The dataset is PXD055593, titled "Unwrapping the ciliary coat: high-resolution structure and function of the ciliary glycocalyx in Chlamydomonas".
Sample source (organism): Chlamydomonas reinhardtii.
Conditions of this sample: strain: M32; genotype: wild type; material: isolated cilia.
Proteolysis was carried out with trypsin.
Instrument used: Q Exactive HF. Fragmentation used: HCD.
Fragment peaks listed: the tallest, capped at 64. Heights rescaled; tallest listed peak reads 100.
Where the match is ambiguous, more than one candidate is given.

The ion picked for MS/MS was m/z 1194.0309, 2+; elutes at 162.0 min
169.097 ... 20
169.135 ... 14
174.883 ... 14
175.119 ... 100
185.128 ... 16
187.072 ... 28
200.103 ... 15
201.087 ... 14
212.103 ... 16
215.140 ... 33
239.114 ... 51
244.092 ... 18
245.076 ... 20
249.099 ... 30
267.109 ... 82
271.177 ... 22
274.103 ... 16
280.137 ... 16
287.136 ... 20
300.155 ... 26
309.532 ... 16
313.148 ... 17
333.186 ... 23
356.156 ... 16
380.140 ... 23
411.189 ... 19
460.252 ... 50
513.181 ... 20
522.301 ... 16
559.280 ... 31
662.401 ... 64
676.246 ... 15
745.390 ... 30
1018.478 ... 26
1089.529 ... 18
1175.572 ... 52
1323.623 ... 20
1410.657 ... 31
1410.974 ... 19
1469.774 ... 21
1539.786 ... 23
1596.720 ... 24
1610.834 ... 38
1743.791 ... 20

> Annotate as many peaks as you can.
ion	m/z
y1+	175.119
y3+	333.186
y5+	559.280
y7+	745.390
y10+	1018.478
y11+	1089.529
y13+	1323.623
y14+	1410.657
y15+	1596.720
y16+	1743.791
b2+	187.072
b3+	300.155
int GDA	244.092
int TGD	274.103

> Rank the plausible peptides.
DALTGDAFWSSFATGDVSPEASR
Reliability: 90%

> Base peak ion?
Assignment for m/z 175.119: y1+, i.e. the last residue (R), charge 1+.

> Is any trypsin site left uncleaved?
No site was missed.

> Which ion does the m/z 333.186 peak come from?
The identity of the m/z 333.186 peak is y3+: the last 3 residues (ASR), charge 1+.

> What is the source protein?
Protein kinase domain-containing protein (CHLRE_17g739250v5, A0A2K3CRL8), residues 292 to 314.